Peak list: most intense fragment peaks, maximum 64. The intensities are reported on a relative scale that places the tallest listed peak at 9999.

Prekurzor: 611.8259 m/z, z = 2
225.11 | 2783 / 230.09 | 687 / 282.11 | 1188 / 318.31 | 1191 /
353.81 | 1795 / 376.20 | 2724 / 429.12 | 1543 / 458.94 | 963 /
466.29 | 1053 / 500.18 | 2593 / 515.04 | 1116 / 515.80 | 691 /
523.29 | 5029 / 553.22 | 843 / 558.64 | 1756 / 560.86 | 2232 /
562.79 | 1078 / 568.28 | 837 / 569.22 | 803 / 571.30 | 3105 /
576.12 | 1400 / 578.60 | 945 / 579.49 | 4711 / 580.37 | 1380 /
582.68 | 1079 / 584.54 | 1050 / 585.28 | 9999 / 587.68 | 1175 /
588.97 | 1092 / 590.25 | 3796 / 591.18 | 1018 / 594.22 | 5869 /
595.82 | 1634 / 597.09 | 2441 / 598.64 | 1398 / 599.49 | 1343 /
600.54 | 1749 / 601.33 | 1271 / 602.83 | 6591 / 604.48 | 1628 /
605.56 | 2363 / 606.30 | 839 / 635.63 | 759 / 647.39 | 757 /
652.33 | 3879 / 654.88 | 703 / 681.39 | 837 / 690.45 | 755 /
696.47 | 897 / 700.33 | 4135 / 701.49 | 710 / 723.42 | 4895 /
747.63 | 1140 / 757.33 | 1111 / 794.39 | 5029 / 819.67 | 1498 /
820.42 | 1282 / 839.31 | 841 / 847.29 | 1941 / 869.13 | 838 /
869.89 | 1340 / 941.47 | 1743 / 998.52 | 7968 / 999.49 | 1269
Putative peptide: SHGFAAEFK[+229.1629]
Estimated probability: 0.99
Modified residues: a TMT 6/10/11-plex tag on K9 | Molecular formula: C54[13C]4H84N13[15N]O15 | Share of listed intensity explained: 44% | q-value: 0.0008 | Source protein: Double-stranded RNA-specific adenosine deaminase (ADAR, P55265) | Order not fixed by the main ion series: none
Ion assignments:
225.11,b2
282.11,b3
376.20,y1
429.12,b4
500.18,b5
523.29,y2
553.22,b6-H2O
568.28,y8++
571.30,b6
602.83,precursor-H2O++
652.33,y3
700.33,b7
701.49,b7 M+1
723.42,y4
794.39,y5
847.29,b8
941.47,y6
998.52,y7
999.49,y7 M+1

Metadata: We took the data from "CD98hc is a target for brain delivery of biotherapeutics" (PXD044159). Derived from Homo sapiens. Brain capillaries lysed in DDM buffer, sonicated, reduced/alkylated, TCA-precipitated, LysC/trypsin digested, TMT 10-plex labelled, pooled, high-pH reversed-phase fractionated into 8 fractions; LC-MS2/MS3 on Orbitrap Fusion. Proteolytic enzyme: trypsin. Measured on Orbitrap Fusion (CID). The fragment scans are low resolution (about ±0.5 m/z).